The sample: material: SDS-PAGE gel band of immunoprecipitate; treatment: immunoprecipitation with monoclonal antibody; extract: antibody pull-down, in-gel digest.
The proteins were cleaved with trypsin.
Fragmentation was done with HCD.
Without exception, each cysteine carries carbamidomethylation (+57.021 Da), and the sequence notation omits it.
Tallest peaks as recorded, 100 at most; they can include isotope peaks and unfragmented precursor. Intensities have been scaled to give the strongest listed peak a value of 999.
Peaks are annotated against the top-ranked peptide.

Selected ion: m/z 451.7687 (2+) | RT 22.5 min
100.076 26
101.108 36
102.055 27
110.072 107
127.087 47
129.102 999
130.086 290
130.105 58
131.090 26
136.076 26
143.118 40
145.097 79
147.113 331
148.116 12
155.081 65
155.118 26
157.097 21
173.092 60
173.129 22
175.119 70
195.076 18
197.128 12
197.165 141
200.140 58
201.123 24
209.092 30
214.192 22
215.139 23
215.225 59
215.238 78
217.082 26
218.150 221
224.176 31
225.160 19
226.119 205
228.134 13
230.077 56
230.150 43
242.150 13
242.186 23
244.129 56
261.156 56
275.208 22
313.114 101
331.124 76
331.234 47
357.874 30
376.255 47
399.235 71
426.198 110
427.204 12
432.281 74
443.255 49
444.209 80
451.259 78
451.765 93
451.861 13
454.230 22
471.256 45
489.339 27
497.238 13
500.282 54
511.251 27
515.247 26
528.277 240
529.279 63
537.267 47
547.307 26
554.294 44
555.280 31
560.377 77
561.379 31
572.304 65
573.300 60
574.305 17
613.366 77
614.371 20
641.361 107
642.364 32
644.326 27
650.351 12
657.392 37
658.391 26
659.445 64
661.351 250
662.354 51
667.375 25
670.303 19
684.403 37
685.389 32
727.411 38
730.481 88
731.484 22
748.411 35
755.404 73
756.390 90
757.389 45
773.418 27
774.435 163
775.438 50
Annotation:
* 101.108 = a1
* 129.102 = y1-H2O
* 130.086 = y1-NH3
* 130.105 = y1-H2O 13C
* 131.090 = y1-NH3 13C
* 147.113 = y1
* 148.116 = y1 13C
* 200.140 = y2-H2O
* 201.123 = y2-NH3
* 214.192 = a2
* 218.150 = y2
* 224.176 = b2-H2O
* 225.160 = b2-NH3
* 242.186 = b2
* 313.114 = internal NDT-H2O
* 331.124 = internal NDT
* 331.234 = y3
* 432.281 = y4
* 443.255 = precursor-NH3^2+
* 444.209 = internal INDT
* 451.765 = precursor^2+
* 454.230 = b4-NH3
* 471.256 = b4
* 547.307 = y5
* 554.294 = b5-H2O
* 555.280 = b5-NH3
* 572.304 = b5
* 644.326 = y6-NH3
* 657.392 = a6
* 658.391 = a6 13C
* 661.351 = y6
* 662.354 = y6 13C
* 667.375 = b6-H2O
* 685.389 = b6
* 774.435 = y7
* 775.438 = y7 13C
Possible sequences: {"KINDTIAK": "near certain"}
Chemical formula: C39H71N11O13
Theoretical neutral mass: 901.5233 Da
Mass error: -0.5 ppm
Backbone bonds with an ion: 7 of 7
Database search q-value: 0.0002
Observed mass: 901.523 Da